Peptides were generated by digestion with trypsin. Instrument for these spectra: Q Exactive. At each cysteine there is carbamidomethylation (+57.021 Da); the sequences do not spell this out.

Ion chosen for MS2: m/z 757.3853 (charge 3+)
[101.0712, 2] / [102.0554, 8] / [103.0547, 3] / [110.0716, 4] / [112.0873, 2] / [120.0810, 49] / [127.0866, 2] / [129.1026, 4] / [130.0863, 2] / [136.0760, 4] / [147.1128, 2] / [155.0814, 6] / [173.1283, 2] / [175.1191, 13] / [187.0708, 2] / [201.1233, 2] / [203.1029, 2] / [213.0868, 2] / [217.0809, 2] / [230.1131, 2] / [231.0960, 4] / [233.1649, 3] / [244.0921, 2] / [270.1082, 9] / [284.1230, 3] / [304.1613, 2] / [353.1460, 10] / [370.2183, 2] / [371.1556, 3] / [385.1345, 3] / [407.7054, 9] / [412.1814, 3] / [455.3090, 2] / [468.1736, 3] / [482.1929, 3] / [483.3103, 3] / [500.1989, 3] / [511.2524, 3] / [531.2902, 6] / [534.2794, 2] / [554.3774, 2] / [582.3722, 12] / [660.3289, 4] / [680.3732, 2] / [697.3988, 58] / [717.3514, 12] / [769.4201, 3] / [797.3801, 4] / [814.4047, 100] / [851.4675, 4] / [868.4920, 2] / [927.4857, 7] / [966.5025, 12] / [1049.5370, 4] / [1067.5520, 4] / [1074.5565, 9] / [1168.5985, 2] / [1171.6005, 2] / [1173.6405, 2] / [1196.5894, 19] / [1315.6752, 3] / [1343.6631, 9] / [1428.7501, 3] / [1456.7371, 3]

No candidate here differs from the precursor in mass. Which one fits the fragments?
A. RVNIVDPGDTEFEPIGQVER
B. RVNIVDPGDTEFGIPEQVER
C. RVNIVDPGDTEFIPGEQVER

C
Matched b and y ions by option: 15 for A, 16 for B and 20 for C.

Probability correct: 0.99
Labelled peaks: y1 +R (175.1191) | y2 +E (304.1613) | y4 +QV (531.2902) | y5 +E (660.3289) | y6 +G (717.3514) | y7 +P (814.4047) | y7^2 (407.7054) | y8 +I (927.4857) | y9 +F (1074.5565) | b3 +RVN (370.2183) | b4 +I (483.3103) | b5 +V (582.3722) | b6 +D (697.3988) | b8 +PG (851.4675) | b9 +D (966.5025) | b10 +T (1067.5520) | b10^2 (534.2794) | b11 +E (1196.5894) | b12 +F (1343.6631) | b13 +I (1456.7371) | y7-17 (797.3801) | b2-17^2 (120.0810) | b6-17 (680.3732) | b10-18 (1049.5370) | a4 (455.3090) | a5 (554.3774) | a11 (1168.5985) | a13 (1428.7501) | internal PG-28 (127.0866) | internal PG (155.0814) | internal GE (187.0708) | internal TE-28 (203.1029) | internal DP (213.0868) | internal DT (217.0809) | internal TE (231.0960) | internal DPG (270.1082) | internal PGE (284.1230) | internal PGDT (371.1556) | internal DPGD (385.1345) | internal PGEQ (412.1814) | internal PGDTE (500.1989) | internal PGEQV (511.2524) | immonium Q (101.0712) | immonium E (102.0554) | immonium R-17 (112.0873)